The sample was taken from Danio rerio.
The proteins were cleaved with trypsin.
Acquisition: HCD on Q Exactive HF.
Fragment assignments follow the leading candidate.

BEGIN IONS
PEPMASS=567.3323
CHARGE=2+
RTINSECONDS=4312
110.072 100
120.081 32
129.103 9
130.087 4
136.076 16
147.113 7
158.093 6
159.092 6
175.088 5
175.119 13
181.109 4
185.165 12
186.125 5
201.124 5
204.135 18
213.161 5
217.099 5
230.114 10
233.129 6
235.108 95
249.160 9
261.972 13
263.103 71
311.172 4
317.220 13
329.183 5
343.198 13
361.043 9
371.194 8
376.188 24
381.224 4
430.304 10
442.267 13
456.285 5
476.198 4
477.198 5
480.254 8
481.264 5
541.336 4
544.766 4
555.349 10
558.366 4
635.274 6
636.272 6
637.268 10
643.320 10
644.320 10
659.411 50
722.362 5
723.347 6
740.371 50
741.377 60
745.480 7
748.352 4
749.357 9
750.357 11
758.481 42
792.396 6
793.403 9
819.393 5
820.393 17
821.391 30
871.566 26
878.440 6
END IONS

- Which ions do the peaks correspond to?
  Imm-F 120.081 | y(1)-H2O 129.103 | y(1)-NH3 130.087 | y(1) 147.113 | int LV-CO 185.165 | y(2)-H2O 186.125 | int VT 201.124 | y(2) 204.135 | int LV 213.161 | int TQ 230.114 | a(2) 235.108 | b(2) 263.103 | int VTQ-H2O 311.172 | y(3) 317.220 | int VTQ 329.183 | int TQL 343.198 | b(3) 376.188 | y(4) 430.304 | int LVTQ 442.267 | int TQLI 456.285 | y(5)-NH3 541.336 | y(5) 558.366 | y(6) 659.411 | y(7) 758.481 | y(8) 871.566

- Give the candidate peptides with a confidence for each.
  DFLVTQLIGK - 99%